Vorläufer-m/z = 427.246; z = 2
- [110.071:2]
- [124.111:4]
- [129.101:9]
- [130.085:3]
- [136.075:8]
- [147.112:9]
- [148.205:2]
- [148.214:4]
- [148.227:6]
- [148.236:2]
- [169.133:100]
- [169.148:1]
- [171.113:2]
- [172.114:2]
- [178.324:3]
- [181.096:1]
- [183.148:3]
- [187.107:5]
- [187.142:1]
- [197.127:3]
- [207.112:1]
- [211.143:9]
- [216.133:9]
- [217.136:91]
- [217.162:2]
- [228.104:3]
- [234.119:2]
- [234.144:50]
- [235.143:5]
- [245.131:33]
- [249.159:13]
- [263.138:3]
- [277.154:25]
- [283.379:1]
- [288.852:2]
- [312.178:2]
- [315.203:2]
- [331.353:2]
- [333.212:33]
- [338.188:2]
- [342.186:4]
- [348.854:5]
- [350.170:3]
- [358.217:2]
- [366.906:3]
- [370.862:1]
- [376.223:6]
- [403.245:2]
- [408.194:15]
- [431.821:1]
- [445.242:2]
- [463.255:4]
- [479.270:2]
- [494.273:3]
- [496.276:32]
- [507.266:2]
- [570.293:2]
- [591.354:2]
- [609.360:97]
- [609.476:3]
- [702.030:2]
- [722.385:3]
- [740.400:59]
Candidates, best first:
1) LMLYVSK (0.99)
Molecular formula: C40H68N8O10S
Explained intensity: 74%
Specificity: one end was not made by the enzyme
Order taken from the database: none
Ions assigned: 129.101 [y_1-18] | 130.085 [y_1-17] | 136.075 [imm. Y] | 147.112 [y_1] | 187.107 [int. VS] | 216.133 [y_2-18] | 217.136 [a_2] | 234.144 [y_2] | 235.143 [int. YV-28] | 245.131 [b_2] | 249.159 [int. LY-28] | 263.138 [int. YV] | 277.154 [int. LY] | 315.203 [y_3-18] | 333.212 [y_3] | 350.170 [int. YVS] | 358.217 [b_3] | 376.223 [int. LYV] | 408.194 [int. MLY] | 463.255 [int. LYVS] | 496.276 [y_4] | 507.266 [int. MLYV] | 591.354 [y_5-18] | 609.360 [y_5] | 722.385 [y_6-18] | 740.400 [y_6]

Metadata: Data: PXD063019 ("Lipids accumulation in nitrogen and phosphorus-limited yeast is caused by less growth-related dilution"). The study covers Yarrowia lipolytica and Rhodotorula toruloides. Experimental condition: strain: IFO0880; material: cells; method: label-free data-dependent acquisition, Orbitrap Fusion Lumos. Enzyme: trypsin. Method used for fragmentation: HCD.